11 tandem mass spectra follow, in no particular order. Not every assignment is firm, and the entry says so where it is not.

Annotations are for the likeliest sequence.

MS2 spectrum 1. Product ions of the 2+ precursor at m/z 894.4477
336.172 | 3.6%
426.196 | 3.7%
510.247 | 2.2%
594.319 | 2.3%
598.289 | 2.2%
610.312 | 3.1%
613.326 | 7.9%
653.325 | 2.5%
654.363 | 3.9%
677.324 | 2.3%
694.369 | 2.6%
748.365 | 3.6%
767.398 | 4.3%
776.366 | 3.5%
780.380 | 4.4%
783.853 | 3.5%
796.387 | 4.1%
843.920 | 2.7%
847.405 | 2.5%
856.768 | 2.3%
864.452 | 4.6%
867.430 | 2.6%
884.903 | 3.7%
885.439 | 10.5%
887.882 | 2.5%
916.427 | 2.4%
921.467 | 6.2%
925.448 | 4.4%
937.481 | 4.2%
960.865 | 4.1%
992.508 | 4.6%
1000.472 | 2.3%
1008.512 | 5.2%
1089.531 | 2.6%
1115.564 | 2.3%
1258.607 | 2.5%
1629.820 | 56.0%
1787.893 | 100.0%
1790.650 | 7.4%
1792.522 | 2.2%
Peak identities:
m/z 613.326: y(7)
m/z 767.398: y(9)
m/z 864.452: y(10)
m/z 921.467: y(11)
m/z 992.508: y(12)
m/z 1629.820: y(19)
m/z 843.920: y(20)^2+
m/z 426.196: b(5)
m/z 796.387: b(9)
m/z 653.325: y(8)-17
m/z 885.439: precursor-18^2+
Ranked matches:
  TGPP[Oxidation]GP[Oxidation]SGIAGPPGPP[Oxidation]GAAGK, 30%
Neutral mass: 1786.881 Da

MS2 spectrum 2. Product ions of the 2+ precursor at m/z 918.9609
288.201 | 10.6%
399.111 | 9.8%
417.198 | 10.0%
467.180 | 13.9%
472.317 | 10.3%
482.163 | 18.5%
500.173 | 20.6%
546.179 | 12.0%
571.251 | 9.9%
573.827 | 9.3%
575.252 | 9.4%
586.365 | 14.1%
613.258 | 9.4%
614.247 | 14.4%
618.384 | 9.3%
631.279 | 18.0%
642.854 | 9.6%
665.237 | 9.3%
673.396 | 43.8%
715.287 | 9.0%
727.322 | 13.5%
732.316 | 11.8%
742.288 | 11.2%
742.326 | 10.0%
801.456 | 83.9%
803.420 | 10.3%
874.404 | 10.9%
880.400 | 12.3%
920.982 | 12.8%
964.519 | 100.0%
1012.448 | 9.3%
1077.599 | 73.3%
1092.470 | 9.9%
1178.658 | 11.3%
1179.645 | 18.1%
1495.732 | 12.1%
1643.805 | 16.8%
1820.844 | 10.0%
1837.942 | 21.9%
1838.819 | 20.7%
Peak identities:
m/z 288.201: y(2)
m/z 472.317: y(4)
m/z 586.365: y(5)
m/z 673.396: y(6)
m/z 801.456: y(7)
m/z 964.519: y(8)
m/z 1077.599: y(9)
m/z 1178.658: y(10)
m/z 546.179: b(5)
m/z 399.111: internal-EDGD[Dehydrated]
Ranked matches:
  FEDGD[Dehydrated]LTLYQSNAILR, 35%
  FED[Dehydrated]GDLTLYQSNAILR, 35%
  FE[Dehydrated]DGDLTLYQSNAILR, 20%
The peaks do not settle the modification site.
Neutral mass: 1835.907 Da

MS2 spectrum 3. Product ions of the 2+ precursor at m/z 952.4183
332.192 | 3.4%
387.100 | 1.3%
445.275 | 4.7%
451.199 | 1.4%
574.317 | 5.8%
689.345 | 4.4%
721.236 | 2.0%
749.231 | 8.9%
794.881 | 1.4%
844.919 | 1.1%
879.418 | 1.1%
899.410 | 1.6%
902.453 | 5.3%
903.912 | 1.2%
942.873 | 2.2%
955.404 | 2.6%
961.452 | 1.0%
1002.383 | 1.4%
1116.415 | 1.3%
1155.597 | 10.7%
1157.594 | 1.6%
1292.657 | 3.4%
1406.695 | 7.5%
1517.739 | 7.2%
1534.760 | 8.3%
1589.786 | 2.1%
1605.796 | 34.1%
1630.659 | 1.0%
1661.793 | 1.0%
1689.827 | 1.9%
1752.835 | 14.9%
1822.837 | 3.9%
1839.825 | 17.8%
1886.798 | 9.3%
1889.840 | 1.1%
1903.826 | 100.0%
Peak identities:
m/z 332.192: y(3)
m/z 445.275: y(4)
m/z 574.317: y(5)
m/z 689.345: y(6)
m/z 902.453: y(8)
m/z 1155.597: y(11)
m/z 1292.657: y(12)
m/z 1406.695: y(13)
m/z 1534.760: y(14)
m/z 1605.796: y(15)
m/z 1752.835: y(16)
m/z 749.231: b(6)
m/z 1002.383: b(9)
m/z 1116.415: b(10)
m/z 1517.739: y(14)-17
m/z 794.881: y(15)-17^2+
m/z 721.236: a(6)
m/z 1903.826: precursor
Ranked matches:
  C[Trioxidation]M[Oxidation]AQNHPGVNVDELGQK, 90%
Mass error: +1.1 ppm
Backbone bonds with an ion: 12 of 16
Neutral mass: 1902.822 Da

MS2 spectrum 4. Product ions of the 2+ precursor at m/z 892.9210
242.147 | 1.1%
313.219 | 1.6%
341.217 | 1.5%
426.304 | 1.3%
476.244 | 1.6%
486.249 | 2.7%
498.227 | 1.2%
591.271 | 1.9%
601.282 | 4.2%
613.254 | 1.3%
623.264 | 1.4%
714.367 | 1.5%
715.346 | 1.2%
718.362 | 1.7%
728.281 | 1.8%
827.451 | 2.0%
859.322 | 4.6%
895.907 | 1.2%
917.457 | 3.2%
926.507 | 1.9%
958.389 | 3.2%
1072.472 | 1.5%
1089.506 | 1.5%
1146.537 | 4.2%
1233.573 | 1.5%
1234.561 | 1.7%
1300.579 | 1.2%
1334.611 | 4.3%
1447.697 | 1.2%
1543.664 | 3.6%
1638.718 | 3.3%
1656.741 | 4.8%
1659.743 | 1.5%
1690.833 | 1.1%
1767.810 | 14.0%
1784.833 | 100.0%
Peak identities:
m/z 476.244: y(4)
m/z 591.271: y(5)
m/z 728.281: y(6)
m/z 859.322: y(7)
m/z 958.389: y(8)
m/z 1543.664: y(13)
m/z 1656.741: y(14)
m/z 486.249: b(4)
m/z 601.282: b(5)
m/z 714.367: b(6)
m/z 827.451: b(7)
m/z 926.507: b(8)
m/z 1638.718: b(14)
m/z 1784.833: precursor
Ranked matches:
  KLEDDILVMDDQNSK, carrying a sodium ion in place of a proton (+21.982 Da) at an undetermined site, 90%
Neutral mass: 1783.827 Da

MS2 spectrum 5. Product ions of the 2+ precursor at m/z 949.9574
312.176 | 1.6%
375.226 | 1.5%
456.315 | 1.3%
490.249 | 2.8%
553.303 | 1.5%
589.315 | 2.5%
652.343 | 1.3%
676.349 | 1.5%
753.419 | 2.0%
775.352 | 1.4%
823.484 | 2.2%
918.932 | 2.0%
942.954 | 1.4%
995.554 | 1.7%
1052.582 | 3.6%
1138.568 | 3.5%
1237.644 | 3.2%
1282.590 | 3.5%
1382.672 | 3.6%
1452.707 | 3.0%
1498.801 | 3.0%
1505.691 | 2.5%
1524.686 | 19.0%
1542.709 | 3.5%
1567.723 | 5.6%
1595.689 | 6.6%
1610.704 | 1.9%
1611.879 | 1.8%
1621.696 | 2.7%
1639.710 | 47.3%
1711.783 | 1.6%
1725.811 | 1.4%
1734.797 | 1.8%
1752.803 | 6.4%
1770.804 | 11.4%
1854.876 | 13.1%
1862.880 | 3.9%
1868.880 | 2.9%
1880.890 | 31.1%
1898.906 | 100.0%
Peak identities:
m/z 375.226: y(3)
m/z 490.249: y(4)
m/z 589.315: y(5)
m/z 676.349: y(6)
m/z 1524.686: b(14)
m/z 1639.710: b(15)
m/z 1752.803: b(16)
m/z 1610.704: y(14)-17
m/z 1711.783: y(15)-17
m/z 1621.696: b(15)-18
m/z 1734.797: b(16)-18
m/z 1898.906: precursor
Ranked matches:
  GLTLVELWEGSSVDDIK with a potassium ion in place of a proton (+37.956 Da); the site is not settled, 30%
Neutral mass: 1897.900 Da

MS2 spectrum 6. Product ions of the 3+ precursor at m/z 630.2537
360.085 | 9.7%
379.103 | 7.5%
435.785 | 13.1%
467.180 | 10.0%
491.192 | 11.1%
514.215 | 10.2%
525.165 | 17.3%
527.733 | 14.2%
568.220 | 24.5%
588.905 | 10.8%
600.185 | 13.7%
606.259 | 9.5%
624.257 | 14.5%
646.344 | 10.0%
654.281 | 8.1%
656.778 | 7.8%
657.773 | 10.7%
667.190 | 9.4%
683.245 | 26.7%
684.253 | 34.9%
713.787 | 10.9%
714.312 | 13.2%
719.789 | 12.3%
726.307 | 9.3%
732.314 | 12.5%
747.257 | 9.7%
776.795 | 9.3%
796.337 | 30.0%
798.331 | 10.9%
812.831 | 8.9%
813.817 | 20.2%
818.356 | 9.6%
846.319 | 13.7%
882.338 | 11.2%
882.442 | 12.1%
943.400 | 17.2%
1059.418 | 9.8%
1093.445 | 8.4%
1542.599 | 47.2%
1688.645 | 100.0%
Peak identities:
m/z 467.180: y(3)
m/z 568.220: y(4)
m/z 683.245: y(5)
m/z 796.337: y(6)
m/z 943.400: y(7)
m/z 713.787: y(11)^2+
m/z 1688.645: y(13)
m/z 600.185: b(5)
m/z 747.257: b(6)
m/z 1093.445: b(9)
m/z 624.257: precursor-18^3+
Ranked matches:
  TVM[Oxidation]DDFAQFLDTC[Carbamidomethyl]C[Carbamidomethyl]K + a sodium ion in place of a proton (+21.982 Da) (site open), 90%
Neutral mass: 1887.739 Da

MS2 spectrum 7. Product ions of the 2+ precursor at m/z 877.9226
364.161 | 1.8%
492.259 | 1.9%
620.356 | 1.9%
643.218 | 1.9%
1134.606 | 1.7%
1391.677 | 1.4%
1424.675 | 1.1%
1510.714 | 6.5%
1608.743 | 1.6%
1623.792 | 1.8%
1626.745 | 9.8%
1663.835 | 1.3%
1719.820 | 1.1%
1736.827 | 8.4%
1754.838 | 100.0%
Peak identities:
m/z 364.161: y(3)
m/z 492.259: y(4)
m/z 620.356: y(5)
m/z 1510.714: y(12)
m/z 1623.792: y(13)
m/z 643.218: b(5)
m/z 1391.677: b(11)
m/z 1608.743: b(13)
m/z 1754.838: precursor
Ranked matches:
  MLSC[Carbamidomethyl]EHELLKKGC[Carbamidomethyl]K with a sodium ion in place of a proton (+21.982 Da) (unlocalised), 40%
Neutral mass: 1753.831 Da

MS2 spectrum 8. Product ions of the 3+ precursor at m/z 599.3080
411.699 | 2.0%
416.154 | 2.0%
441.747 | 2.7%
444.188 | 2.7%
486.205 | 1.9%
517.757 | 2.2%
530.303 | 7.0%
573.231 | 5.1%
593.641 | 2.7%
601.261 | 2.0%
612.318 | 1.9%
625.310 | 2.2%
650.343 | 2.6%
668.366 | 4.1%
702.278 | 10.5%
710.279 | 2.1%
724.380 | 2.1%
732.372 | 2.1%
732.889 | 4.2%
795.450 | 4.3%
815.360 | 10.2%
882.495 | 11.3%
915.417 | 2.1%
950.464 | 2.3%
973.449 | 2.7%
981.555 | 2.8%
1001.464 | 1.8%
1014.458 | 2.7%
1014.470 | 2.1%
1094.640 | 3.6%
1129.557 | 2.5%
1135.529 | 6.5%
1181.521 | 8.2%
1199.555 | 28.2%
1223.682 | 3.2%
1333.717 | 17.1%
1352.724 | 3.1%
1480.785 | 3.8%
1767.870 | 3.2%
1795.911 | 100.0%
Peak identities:
m/z 530.303: y(4)
m/z 795.450: y(6)
m/z 882.495: y(7)
m/z 441.747: y(7)^2+
m/z 981.555: y(8)
m/z 1094.640: y(9)
m/z 1223.682: y(10)
m/z 1352.724: y(11)
m/z 1480.785: y(12)
m/z 444.188: b(4)
m/z 573.231: b(5)
m/z 702.278: b(6)
m/z 815.360: b(7)
m/z 1001.464: b(9)
m/z 1129.557: b(10)
m/z 650.343: y(5)-17
m/z 732.372: y(12)-17^2+
m/z 593.641: precursor-17^3+
m/z 1795.911: precursor
Ranked matches:
  M[Oxidation]S[Dehydrated]VQEEIVSKHNQLR, 85%
Mass error: -1.4 ppm
Backbone bonds with an ion: 9 of 14
Neutral mass: 1794.902 Da

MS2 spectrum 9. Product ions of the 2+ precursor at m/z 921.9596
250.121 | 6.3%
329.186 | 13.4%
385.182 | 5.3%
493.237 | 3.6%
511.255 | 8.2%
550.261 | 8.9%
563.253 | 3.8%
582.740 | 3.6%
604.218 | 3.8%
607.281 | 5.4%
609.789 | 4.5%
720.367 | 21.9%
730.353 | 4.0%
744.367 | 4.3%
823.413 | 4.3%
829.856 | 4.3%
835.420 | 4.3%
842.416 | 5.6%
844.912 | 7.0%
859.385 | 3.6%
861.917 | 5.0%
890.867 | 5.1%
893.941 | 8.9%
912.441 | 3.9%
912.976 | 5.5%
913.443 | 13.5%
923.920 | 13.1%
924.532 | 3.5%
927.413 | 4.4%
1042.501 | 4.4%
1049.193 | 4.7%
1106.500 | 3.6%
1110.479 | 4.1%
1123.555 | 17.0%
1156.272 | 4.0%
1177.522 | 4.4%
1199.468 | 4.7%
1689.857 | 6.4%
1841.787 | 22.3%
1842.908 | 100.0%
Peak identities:
m/z 744.367: y(8)
m/z 1123.555: y(12)
m/z 844.912: y(18)^2+
m/z 550.261: b(6)
m/z 607.281: b(7)
m/z 720.367: b(8)
m/z 823.413: y(9)-18
m/z 250.121: b(3)-18
m/z 913.443: precursor-17^2+
m/z 1842.908: precursor
m/z 493.237: internal-PP[Oxidation]GPQ
Ranked matches:
  GPP[Oxidation]GPQGLPGQPGTAGEPGR, 35%
Neutral mass: 1841.905 Da

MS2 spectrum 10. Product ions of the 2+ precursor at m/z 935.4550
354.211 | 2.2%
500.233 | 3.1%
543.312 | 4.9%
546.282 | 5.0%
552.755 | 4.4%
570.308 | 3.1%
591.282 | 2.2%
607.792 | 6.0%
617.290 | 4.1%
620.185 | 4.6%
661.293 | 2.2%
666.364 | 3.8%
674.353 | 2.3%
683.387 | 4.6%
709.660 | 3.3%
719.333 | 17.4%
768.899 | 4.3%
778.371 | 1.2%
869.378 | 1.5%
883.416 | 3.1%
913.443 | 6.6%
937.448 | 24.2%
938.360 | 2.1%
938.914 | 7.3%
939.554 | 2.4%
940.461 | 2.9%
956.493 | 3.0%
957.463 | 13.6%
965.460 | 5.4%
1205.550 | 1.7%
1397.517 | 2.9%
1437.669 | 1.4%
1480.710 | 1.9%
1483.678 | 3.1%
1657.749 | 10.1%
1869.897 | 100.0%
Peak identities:
m/z 546.282: y(4)
m/z 674.353: y(5)
m/z 957.463: y(8)
m/z 1437.669: y(12)
m/z 719.333: y(12)^2+
m/z 1657.749: y(14)
m/z 570.308: b(5)
m/z 683.387: b(6)
m/z 913.443: b(8)
m/z 1869.897: precursor
m/z 500.233: internal-QEIE
Ranked matches:
  IVYGHLDDPAN[Deamidated]QEIER, 80%
Neutral mass: 1868.895 Da

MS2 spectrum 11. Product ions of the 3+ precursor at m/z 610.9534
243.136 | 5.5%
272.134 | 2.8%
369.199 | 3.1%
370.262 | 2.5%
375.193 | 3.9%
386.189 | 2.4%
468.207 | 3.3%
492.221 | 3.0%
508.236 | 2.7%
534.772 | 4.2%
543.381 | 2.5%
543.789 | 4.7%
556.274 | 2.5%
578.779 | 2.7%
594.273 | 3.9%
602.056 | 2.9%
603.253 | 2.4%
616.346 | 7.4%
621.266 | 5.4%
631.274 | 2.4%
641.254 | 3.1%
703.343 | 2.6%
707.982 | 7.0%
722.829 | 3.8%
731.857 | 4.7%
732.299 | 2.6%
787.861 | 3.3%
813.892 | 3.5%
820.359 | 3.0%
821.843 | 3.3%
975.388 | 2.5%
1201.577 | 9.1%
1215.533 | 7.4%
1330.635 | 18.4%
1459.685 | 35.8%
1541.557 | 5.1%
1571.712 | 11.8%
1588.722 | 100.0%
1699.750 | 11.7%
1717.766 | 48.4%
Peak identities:
m/z 375.193: y(3)
m/z 616.346: y(5)
m/z 543.789: y(9)^2+
m/z 1201.577: y(10)
m/z 1330.635: y(11)
m/z 1459.685: y(12)
m/z 1588.722: y(13)
m/z 1717.766: y(14)
m/z 243.136: b(2)
m/z 1215.533: b(10)
m/z 534.772: y(9)-18^2+
m/z 1571.712: y(13)-17
m/z 1699.750: y(14)-18
m/z 820.359: b(14)-17^2+
m/z 272.134: internal-DR
Ranked matches:
  LEEEEDRGQQ[Deamidated]LQAER, 60%
  LEEEEDRGQ[Deamidated]QLQAER, 35%
The peaks do not settle the modification site.
Neutral mass: 1829.838 Da

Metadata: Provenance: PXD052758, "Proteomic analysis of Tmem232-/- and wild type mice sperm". Sample origin: Mus musculus. The protease here was trypsin. Instrument for these spectra: timsTOF Pro. Multiply charged fragments may be listed at their singly charged m/z, since the data were charge-deconvoluted.